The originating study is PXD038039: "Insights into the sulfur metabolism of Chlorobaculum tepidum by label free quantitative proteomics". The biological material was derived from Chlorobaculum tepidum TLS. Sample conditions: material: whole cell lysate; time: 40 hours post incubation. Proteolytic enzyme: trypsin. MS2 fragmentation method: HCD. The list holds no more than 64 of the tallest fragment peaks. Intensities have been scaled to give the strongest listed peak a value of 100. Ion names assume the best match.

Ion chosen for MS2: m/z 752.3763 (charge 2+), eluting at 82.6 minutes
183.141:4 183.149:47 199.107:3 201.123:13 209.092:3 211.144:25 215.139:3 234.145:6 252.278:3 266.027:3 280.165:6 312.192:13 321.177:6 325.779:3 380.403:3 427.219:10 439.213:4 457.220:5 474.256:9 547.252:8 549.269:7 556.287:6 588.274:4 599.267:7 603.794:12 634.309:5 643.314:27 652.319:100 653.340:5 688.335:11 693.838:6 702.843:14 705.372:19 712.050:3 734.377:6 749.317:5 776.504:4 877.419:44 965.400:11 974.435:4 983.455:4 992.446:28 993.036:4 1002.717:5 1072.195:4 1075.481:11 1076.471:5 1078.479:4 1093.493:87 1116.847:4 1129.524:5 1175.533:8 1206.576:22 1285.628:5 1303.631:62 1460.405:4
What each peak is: 234.15 [y2 +SK] | 321.18 [y3 +S] | 549.27 [y5 +PM] | 705.37 [y6 +R] | 877.42 [y8 +GD] | 439.21 [y8 2+] | 992.45 [y9 +D] | 1093.49 [y10 +T] | 547.25 [y10 2+] | 1206.58 [y11 +L] | 603.79 [y11 2+] | 1303.63 [y12 +P] | 652.32 [y12 2+] | 702.84 [y13 2+ +T] | 201.12 [b2 +VT] | 974.44 [y9-H2O] | 1075.48 [y10-H2O] | 1076.47 [y10-NH3] | 1285.63 [y12-H2O] | 643.31 [y12-H2O 2+] | 693.84 [y13-H2O 2+] | 280.17 [b3-H2O] | 183.15 [internal PL-CO] | 199.11 [internal TP] | 211.14 [internal PL] | 215.14 [internal LT] | 312.19 [internal TPL] | 427.22 [internal PLTD] | 599.27 [internal PLTDGD]
Ranked matches:
* VTPLTDGDRPMSSK	0.99
Modified residues: none
Elemental formula: C62H106N18O23S
Bonds covered: 10 of 13
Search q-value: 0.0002
Source protein: Porin domain-containing protein (CT0893, Q8KE01)
Position in protein: 320-333
Specificity: one end was not made by the enzyme